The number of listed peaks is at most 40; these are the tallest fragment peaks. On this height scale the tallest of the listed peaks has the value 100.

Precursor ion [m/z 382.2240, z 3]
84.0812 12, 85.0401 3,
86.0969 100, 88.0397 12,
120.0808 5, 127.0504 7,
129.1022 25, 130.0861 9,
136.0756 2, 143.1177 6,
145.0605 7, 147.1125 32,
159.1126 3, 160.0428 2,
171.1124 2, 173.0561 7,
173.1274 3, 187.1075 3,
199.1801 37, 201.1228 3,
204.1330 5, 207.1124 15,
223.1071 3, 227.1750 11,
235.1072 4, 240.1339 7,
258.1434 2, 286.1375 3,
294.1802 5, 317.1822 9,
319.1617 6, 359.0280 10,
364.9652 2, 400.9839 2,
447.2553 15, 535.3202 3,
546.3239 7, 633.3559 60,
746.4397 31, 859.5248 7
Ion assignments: 147.1125 is y1 | 319.1617 is y2 | 447.2553 is y3 | 546.3239 is y4 | 633.3559 is y5 | 317.1822 is y5^2+ | 746.4397 is y6 | 859.5248 is y7 | 173.0561 is b2 | 286.1375 is b3 | 129.1022 is y1-18 | 130.0861 is y1-17 | 88.0397 is a1 | 145.0605 is a2 | 258.1434 is a3 | 143.1177 is internal-GL-28 | 159.1126 is internal-SV-28 | 171.1124 is internal-GL | 173.1274 is internal-IS-28 | 187.1075 is internal-SV | 199.1801 is internal-LL-28 | 201.1228 is internal-IS | 227.1750 is internal-LL | 84.0812 is imm(K-17) | 86.0969 is imm(L/I)
Best candidate: DGLLISVKD[+57.0215]K - 70%

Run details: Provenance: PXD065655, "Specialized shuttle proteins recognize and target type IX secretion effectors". The sample originates from Flavobacterium johnsoniae. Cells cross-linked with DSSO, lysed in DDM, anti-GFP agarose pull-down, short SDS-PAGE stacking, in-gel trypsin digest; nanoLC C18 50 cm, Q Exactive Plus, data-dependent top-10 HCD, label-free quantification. The digesting enzyme was trypsin. The mass spectrometer was Q Exactive Plus. These are deconvoluted peaks, so an ion of higher charge, the precursor included, can appear at its 1+ m/z.